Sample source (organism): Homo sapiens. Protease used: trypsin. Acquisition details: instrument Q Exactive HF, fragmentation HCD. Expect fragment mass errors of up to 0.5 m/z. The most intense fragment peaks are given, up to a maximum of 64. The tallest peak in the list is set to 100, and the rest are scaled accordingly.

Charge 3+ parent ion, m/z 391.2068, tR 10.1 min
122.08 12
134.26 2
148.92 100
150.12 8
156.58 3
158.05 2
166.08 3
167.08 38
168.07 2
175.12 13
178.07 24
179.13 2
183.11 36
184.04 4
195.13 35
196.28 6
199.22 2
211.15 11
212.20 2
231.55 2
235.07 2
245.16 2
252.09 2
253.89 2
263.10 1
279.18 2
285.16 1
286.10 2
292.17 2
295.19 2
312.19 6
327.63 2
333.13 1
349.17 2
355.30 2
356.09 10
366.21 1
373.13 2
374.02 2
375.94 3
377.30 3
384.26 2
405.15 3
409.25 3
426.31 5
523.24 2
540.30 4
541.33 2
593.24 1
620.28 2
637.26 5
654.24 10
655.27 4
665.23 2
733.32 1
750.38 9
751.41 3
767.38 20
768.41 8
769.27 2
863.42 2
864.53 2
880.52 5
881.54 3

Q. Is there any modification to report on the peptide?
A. Modifications to report: none.

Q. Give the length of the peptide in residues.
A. Its length is 10 residues.

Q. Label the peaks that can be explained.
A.
167.08	a2
195.13	b2
178.07	b2-NH3
767.38	y6
175.12	y1
654.24	y5
750.38	y6-NH3
768.41	y6+i
312.19	y2
880.52	y7
637.26	y5-NH3
426.31	y3
540.30	y4
655.27	y5+i
751.41	y6-NH3+i
881.54	y7+i
156.58	y2^2
405.15	b4
409.25	y3-NH3
158.05	y1-NH3
541.33	y4+i

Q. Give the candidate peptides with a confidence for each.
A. {"GHPILNNNHR": "confident"}